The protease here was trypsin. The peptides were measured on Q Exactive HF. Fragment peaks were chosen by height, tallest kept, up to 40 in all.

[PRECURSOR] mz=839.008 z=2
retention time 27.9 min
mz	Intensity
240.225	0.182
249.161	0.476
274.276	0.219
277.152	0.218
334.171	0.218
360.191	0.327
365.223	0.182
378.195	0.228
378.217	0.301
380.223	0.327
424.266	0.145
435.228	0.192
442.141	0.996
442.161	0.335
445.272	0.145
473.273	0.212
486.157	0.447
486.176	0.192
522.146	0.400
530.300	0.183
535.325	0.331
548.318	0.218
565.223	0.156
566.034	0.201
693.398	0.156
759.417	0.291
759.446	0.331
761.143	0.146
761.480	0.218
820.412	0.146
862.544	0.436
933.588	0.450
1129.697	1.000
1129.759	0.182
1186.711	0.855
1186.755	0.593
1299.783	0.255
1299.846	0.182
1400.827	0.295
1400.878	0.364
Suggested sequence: YITLGPVATLLGLAFK (0.99)
Modifications: none
Formula: C82H133N17O20
Monoisotopic mass: 1675.9913 Da
Cleavages seen: 9 of 15
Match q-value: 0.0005
Precursor neutral mass: 1676.001 Da
Order not fixed by the main ion series: Y1-I2, P6-V7, G12-L13, A14-K16
Identified fragments:
y3 365.223
y5 535.325
y7 761.480
y8 862.544
y9 933.588
y11 1129.697
y12 1186.711
y13 1299.783
y14 1400.827
b2 277.152
b3 378.195
b5 548.318
b3-H2O 360.191
b4-H2O 473.273
b5-H2O 530.300
a2 249.161